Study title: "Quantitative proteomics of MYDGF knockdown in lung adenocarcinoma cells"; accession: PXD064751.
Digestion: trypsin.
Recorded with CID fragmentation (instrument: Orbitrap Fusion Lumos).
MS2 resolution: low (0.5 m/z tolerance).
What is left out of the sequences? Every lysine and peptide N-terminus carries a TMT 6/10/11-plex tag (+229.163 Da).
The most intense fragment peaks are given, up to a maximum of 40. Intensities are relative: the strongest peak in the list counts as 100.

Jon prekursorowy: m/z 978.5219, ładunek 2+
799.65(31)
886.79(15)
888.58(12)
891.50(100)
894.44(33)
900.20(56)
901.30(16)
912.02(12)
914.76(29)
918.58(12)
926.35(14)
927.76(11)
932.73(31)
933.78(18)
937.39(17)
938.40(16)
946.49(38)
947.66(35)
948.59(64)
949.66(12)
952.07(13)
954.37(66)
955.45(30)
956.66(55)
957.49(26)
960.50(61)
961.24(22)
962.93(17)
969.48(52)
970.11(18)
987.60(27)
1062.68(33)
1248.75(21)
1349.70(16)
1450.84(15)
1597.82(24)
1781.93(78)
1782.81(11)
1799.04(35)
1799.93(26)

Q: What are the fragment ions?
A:
- 948.59: y6
- 1062.68: y7
- 1248.75: y9
- 1349.70: y10
- 1450.84: y11
- 1597.82: y12
- 799.65: y12 2+
- 894.44: b6
- 1781.93: b12
- 891.50: b12 2+
- 969.48: precursor-H2O 2+
- 949.66: y6 M+1
- 1782.81: b12 M+1

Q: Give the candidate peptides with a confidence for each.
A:
1) EFTTGENFKGPDR 0.99